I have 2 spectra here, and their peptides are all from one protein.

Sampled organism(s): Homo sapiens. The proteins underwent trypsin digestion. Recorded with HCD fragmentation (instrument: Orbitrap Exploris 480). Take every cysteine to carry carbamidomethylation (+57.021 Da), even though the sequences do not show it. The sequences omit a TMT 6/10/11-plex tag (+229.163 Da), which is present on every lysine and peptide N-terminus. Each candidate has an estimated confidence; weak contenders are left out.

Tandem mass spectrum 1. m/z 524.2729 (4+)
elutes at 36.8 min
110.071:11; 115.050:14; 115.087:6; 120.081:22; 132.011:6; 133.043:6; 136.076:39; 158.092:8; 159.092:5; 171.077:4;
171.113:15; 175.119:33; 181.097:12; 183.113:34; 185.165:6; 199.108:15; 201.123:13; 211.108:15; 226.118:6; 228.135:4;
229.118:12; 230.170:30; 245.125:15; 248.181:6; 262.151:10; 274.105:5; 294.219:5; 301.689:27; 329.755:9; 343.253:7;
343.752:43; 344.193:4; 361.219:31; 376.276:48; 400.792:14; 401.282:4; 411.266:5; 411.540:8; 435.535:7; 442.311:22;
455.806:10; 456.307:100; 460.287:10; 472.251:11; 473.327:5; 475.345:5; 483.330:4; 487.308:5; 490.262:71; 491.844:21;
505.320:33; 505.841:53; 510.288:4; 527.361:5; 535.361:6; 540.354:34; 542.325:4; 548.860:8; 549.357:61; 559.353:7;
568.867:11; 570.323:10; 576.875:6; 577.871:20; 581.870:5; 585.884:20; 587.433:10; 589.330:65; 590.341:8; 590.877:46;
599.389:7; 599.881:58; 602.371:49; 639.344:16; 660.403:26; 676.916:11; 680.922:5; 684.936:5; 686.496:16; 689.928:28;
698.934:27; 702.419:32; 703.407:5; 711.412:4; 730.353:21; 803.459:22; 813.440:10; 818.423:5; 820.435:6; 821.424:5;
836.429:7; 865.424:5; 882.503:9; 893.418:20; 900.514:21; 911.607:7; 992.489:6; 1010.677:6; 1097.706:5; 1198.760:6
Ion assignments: y1+ +K at 376.276 | y2+ +E at 505.320 | y3+ +P at 602.371 | y3++ at 301.689 | b3+ +GPW at 570.323 | b4+ +C at 730.353 | b5+ +Y at 893.418 | b6+ +V at 992.489 | y2-H2O+ at 487.308 | a3+ at 542.325 | a5+ at 865.424 | immonium C(cam) at 133.043 | immonium Y at 136.076 | immonium W at 159.092 | tag ion at 230.170
Top hit: GPWCYVSGEAGVPEK
P(correct): 99%

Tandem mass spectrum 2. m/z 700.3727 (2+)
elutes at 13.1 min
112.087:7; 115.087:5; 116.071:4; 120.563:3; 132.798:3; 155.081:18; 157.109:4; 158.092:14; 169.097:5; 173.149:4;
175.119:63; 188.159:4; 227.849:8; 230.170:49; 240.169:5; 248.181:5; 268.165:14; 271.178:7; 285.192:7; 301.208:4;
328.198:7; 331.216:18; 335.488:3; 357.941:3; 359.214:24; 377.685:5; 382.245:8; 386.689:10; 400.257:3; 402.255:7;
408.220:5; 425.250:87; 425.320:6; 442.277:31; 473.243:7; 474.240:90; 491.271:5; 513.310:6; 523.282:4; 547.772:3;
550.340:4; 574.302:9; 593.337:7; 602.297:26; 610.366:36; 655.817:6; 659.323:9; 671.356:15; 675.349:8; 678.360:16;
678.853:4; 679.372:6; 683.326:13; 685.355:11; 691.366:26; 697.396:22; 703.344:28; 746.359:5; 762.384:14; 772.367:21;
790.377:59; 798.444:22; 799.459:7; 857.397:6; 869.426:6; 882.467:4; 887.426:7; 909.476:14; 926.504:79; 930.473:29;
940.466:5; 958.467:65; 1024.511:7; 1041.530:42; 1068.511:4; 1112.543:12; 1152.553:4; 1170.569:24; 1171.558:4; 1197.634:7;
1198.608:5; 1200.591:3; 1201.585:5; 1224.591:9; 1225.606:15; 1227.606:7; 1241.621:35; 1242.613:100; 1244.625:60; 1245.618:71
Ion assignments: y1+ +R at 175.119 | y4+ +PGL at 442.277 | y5+ +A at 513.310 | y6+ +P at 610.366 | y7+ +S at 697.396 | y8+ +T at 798.444 | y9+ +Q at 926.504 | y10+ +D at 1041.530 | b1+ +E at 359.214 | b2+ +D at 474.240 | b3+ +Q at 602.297 | b4+ +T at 703.344 | b5+ +S at 790.377 | b6+ +P at 887.426 | b7+ +A at 958.467 | b9+ +PG at 1112.543 | y1-H2O+ at 157.109 | y1-NH3+ at 158.092 | y2-NH3+ at 271.178 | y3-NH3+ at 328.198 | y4-NH3+ at 425.250 | y6-NH3+ at 593.337 | y9-NH3+ at 909.476 | y10-NH3+ at 1024.511 | b5-H2O+ at 772.367 | b6-H2O+ at 869.426 | a1+ at 331.216 | a3+ at 574.302 | a4+ at 675.349 | a5+ at 762.384 | a7+ at 930.473 | parent-H2O++ at 691.366 | internal-PG at 155.081 | internal-PA at 169.097 | internal-PGL at 268.165 | immonium R-NH3 at 112.087 | tag ion at 230.170
Top hit: EDQTSPAPGLR
P(correct): 99%

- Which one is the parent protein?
  Phosphoinositide-3-kinase-interacting protein 1 (PIK3IP1, Q96FE7).

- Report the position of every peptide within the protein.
  EDQTSPAPGLR (35-45), GPWCYVSGEAGVPEK (79-93).

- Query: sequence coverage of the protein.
  Out of 263 residues, 26; that is 10%.